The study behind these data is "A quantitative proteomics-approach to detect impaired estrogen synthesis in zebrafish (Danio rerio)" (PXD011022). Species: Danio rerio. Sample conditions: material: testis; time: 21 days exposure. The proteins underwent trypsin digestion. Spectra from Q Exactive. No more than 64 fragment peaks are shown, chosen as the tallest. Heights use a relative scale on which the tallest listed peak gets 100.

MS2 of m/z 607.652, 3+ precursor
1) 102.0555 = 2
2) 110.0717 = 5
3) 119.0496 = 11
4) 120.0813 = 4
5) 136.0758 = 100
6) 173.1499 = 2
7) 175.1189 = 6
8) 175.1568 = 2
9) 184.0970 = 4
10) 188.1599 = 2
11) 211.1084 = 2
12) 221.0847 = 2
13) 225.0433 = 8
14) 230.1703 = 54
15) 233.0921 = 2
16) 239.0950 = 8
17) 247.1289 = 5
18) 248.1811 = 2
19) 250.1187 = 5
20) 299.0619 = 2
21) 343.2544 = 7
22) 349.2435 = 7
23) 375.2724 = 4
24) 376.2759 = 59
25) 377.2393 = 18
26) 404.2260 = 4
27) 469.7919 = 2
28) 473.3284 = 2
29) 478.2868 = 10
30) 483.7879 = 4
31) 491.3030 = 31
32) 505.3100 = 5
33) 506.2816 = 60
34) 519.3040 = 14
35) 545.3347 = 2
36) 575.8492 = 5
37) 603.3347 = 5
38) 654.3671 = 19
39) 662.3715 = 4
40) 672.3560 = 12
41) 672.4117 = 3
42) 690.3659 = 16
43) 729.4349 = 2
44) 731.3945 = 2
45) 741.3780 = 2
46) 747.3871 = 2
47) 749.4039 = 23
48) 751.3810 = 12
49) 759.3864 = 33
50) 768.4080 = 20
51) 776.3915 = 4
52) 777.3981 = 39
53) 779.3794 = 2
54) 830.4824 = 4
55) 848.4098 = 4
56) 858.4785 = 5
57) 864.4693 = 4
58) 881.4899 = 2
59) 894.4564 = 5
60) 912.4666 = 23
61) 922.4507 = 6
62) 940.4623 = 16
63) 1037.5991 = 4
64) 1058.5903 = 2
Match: (tmt)-FEPSSYINYDK(tmt) - 0.99
Elemental formula: C79[13C]8H127N15[15N]2O25; Monoisotopic mass: 1819.9398 Da; Intensity explained: 79%; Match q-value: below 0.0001; Protein's organism: Danio rerio; Order not shown by the fragments: none
Fragment ions: 376.2759 (y1); 491.3030 (y2); 654.3671 (y3); 768.4080 (y4); 881.4899 (y5); 377.2393 (b1); 506.2816 (b2); 603.3347 (b3); 690.3659 (b4); 777.3981 (b5); 940.4623 (b6); 751.3810 (y4-17); 864.4693 (y5-17); 672.3560 (b4-18); 759.3864 (b5-18); 922.4507 (b6-18); 349.2435 (a1); 478.2868 (a2); 662.3715 (a4); 749.4039 (a5); 912.4666 (a6); 102.0555 (imm E); 120.0813 (imm F); 136.0758 (imm Y); 230.1703 (cleaved tag)